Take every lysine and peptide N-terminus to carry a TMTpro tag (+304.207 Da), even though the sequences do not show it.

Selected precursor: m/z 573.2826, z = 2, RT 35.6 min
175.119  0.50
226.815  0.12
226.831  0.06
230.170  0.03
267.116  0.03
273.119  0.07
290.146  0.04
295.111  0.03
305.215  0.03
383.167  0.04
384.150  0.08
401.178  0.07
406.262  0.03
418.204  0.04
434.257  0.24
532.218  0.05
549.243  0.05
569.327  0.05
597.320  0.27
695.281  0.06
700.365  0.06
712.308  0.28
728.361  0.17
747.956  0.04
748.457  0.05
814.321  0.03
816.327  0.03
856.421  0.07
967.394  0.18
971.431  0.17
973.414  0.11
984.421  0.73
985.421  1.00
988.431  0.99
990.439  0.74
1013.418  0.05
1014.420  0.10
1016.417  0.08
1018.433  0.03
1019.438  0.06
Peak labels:
mz,ion
175.119,y1
290.146,y2
418.204,y4
712.308,y6
434.257,b1
728.361,b3
856.421,b5
273.119,y2-NH3
401.178,y4-NH3
695.281,y6-NH3
406.262,a1
700.365,a3
305.215,whole tag
Leading candidate: EFM[Oxidation]AGDR
Confidence in the match: confident, 98%
Other possibilities: none
Chemical formula: C42[13C]7H77N11[15N]2O16S
Monoisotopic mass: 1144.5507 Da
Precursor mass error: -0.1 ppm
Cleavages seen: 4 of 6
Measured neutral mass: 1144.551 Da

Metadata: The enzyme used for digestion was trypsin. Instrument: Orbitrap Fusion Lumos.